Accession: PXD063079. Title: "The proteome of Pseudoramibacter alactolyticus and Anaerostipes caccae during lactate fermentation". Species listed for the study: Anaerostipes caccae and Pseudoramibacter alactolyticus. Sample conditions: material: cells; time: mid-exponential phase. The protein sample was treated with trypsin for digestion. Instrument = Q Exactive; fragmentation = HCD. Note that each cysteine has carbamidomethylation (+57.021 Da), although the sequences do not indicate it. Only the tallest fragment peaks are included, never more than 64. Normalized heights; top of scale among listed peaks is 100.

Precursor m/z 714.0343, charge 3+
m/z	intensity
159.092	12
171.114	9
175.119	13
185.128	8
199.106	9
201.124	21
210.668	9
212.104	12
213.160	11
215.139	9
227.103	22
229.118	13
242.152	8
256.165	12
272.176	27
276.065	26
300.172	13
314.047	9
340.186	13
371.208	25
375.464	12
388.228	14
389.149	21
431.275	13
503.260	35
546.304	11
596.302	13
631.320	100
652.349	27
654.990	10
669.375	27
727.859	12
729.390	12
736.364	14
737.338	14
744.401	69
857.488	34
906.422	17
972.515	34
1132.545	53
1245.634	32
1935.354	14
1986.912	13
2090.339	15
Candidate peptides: {"WLALANPELCDLIQDNVR": "99%"}
Molecular formula: C94H150N26O29S; Calculated mass: 2139.0783 Da; Precursor error: +1.3 ppm; Explained intensity: 79%; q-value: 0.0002; Species: Anaerostipes caccae; Order not shown by the fragments: W1-L2, L4-N6, P7-E8, N16-V17
Explained peaks: imm(W) = 159.092, y1 = 175.119, int. LA = 185.128, int. PE-28 = 199.106, int. DL-28 = 201.124, int. NP = 212.104, int. PE = 227.103, int. DL = 229.118, int. IQ = 242.152, int. ALA = 256.165, a2 = 272.176, int. CD = 276.065, b2 = 300.172, int. PEL = 340.186, b3 = 371.208, y3 = 388.228, int. LCD = 389.149, y4 = 503.260, y5 = 631.320, b6-17 = 652.349, b6 = 669.375, y12-17^2 = 727.859, y12^2 = 736.364, y6 = 744.401, y7 = 857.488, y8 = 972.515, y9 = 1132.545, y10 = 1245.634